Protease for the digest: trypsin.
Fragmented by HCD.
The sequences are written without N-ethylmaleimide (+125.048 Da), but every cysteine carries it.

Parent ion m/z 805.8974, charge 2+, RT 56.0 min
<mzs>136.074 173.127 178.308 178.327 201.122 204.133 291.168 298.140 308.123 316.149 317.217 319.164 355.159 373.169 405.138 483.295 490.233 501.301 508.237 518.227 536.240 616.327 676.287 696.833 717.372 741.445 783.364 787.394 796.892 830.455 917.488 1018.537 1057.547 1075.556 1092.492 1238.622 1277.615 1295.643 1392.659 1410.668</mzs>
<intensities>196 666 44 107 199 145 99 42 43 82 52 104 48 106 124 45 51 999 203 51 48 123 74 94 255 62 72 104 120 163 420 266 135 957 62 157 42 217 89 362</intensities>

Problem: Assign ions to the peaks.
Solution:
ion	m/z
imm Y	136.074
a2	173.127
b2	201.122
y2	204.133
b3-H2O	298.140
b3	316.149
y3	317.217
b4-H2O	355.159
b4	373.169
y5-H2O	483.295
y5	501.301
b5-H2O	518.227
y6	616.327
b7-H2O	676.287
y14-H2O²⁺	696.833
y7	717.372
precursor-H2O²⁺	796.892
y8	830.455
y9	917.488
y10	1018.537
y11-H2O	1057.547
y11	1075.556
y12	1238.622
y13	1295.643
y14-H2O	1392.659
y14	1410.668

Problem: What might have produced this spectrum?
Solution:
1. SIDGYGTSLTDPSLGK (0.99)